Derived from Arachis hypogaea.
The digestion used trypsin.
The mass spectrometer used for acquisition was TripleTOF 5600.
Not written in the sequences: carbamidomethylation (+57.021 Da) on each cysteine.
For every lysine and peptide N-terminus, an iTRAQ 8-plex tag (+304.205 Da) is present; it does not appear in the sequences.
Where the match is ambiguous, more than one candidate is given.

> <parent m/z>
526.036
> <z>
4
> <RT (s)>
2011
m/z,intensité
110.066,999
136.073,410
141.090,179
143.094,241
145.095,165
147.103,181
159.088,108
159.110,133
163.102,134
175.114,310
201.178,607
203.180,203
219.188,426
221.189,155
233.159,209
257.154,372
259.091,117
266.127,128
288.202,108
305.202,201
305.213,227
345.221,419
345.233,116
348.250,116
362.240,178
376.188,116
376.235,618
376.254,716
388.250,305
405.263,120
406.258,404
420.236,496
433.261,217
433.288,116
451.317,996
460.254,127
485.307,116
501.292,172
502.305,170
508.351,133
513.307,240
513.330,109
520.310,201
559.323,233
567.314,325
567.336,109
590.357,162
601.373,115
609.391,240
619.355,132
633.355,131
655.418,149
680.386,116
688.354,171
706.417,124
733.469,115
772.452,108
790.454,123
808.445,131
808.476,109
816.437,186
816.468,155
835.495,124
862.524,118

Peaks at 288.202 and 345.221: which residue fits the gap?
That is a gap of 57.019, so it matches glycine (G) (residue mass 57.021).

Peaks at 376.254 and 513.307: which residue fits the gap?
It works out to 137.053, which fits histidine (H) (residue mass 137.059).

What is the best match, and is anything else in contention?
* AHLLFDFHQEVDGLR	very strong, 99%

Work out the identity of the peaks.
257.154 (b2++), 288.202 (y2+), 305.213 (tag ion), 345.221 (y3+), 348.250 (a1+), 376.254 (b1+), 460.254 (y4+), 485.307 (a2+), 501.292 (b6++), 513.307 (b2+), 559.323 (y5+), 688.354 (y6+), 816.437 (y7+)

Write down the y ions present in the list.
y2, y3, y4, y5, y6 and y7.

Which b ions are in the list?
b1, b2 and b6.

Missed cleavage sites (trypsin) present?
The peptide contains none.